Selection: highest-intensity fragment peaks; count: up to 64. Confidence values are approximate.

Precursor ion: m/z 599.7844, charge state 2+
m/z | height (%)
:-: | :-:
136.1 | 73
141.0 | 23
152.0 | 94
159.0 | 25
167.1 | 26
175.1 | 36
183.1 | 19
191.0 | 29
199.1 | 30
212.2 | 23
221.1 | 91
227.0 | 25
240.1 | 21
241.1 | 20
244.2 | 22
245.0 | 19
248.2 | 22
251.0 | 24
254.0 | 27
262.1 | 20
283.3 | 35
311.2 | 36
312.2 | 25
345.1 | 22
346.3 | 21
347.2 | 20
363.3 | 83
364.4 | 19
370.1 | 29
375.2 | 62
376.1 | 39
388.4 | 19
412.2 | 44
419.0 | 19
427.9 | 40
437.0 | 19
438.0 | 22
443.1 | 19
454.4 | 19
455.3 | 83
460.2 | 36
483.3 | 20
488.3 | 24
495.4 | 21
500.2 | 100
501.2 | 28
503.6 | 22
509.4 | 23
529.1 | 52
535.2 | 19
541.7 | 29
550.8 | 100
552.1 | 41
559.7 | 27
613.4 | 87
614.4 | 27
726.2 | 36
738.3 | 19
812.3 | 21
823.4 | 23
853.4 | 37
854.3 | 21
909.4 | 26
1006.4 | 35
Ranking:
  [Ammonia-loss]-QPS[Phospho]PLLHTSR - secure, 99%
Error: -0.1 ppm
Share of listed intensity explained: 35%
Backbone bonds with an ion: 7 of 9
Protein's organism: Mus musculus
Measured neutral mass: 1197.554 Da
Ions assigned: 175.1: y1; 191.0: b2-H2O; 262.1: y2; 363.3: y3; 364.4: y3 iso1; 375.2: b4-H3PO4; 412.2: y7^2; 488.3: b5-H3PO4; 500.2: y4; 501.2: y4 iso1; 550.8: precursor-H3PO4^2; 613.4: y5; 614.4: y5 iso1; 726.2: y6; 738.3: b7-H3PO4; 823.4: y7; 1006.4: b9-H2O

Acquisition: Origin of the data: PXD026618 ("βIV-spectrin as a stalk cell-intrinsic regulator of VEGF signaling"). The sample is from Mus musculus. Sample conditions: material: endothelial cells; extract: phosphopeptide enrichment, TiO2. Measurements were performed with Orbitrap Fusion Lumos as the instrument. Expect fragment mass errors of up to 0.5 m/z.